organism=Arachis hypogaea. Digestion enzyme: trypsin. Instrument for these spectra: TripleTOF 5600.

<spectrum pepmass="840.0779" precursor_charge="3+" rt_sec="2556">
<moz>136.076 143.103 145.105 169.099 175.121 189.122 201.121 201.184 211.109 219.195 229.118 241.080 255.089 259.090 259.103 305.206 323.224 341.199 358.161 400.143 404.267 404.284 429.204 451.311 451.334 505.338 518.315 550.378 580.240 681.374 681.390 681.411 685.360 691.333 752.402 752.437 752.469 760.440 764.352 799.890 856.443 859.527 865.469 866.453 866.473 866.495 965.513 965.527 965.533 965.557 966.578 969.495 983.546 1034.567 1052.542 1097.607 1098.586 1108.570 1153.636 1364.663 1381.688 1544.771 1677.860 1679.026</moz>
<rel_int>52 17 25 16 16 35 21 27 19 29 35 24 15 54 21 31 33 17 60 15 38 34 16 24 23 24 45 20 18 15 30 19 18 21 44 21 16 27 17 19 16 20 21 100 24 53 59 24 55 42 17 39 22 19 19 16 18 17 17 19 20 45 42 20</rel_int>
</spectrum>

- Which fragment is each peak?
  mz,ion
136.076,immonium Y
189.122,y2
358.161,internal LDE
404.284,b1
429.204,y4-H2O
518.315,b2
681.390,b3
752.437,b4
866.473,b5
965.533,b6
1034.567,b7-H2O
1153.636,b8
1364.663,b10-NH3
1381.688,b10
1544.771,b11

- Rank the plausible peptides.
  - [iTRAQ8plex]-VNYANVSTNNYALDEVEEVA, firm

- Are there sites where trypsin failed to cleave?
  No, none.

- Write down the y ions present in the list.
  y2.